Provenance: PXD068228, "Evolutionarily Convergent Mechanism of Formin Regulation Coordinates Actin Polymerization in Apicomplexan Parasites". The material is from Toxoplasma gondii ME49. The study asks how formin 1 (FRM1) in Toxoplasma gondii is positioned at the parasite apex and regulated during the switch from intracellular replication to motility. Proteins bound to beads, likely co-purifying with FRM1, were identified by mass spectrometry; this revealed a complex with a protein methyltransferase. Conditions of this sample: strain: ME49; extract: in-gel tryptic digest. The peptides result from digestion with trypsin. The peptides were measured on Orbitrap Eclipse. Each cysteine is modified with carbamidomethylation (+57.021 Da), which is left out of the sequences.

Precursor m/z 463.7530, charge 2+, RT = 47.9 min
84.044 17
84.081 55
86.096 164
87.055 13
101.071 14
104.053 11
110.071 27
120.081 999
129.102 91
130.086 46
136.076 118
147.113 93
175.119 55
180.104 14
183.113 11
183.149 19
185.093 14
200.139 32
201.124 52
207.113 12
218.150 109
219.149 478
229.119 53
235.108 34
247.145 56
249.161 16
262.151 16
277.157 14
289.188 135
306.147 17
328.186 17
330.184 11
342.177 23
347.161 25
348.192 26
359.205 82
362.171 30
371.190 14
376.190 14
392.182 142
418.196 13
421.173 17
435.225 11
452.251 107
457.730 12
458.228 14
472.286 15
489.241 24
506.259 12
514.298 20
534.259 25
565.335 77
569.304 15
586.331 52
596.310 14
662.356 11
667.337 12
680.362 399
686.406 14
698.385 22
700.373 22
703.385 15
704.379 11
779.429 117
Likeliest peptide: FVDLYAAK - high
PTMs: none | Mass error: +0.6 ppm | Matched intensity: 83% | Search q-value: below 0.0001 | From protein: Actin like protein ALP1 (ALP1, A0A125YSC1) | Location: 62-69 | Organism: Toxoplasma gondii | Stretches of unproven order: none
Assigned peaks: 120.081 (imm(F)); 219.149 (a2); 680.362 (y6); 86.096 (imm(L/I)); 392.182 (int(DLY)); 289.188 (y3); 136.076 (imm(Y)); 779.429 (y7); 218.150 (y2); 452.251 (y4); 147.113 (y1); 129.102 (y1-H2O); 565.335 (y5); 247.145 (b2); 84.081 (imm(K-NH3)); 229.119 (int(DL)); 201.124 (y2-NH3); 130.086 (y1-NH3); 235.108 (int(YA)); 200.139 (y2-H2O); 362.171 (b3); 348.192 (int(LYA)); 328.186 (int(VDL)); 306.147 (int(YAA)); 249.161 (int(LY-CO)); 277.157 (int(LY)); 207.113 (int(YA-CO)); 662.356 (y6-H2O); 435.225 (y4-NH3)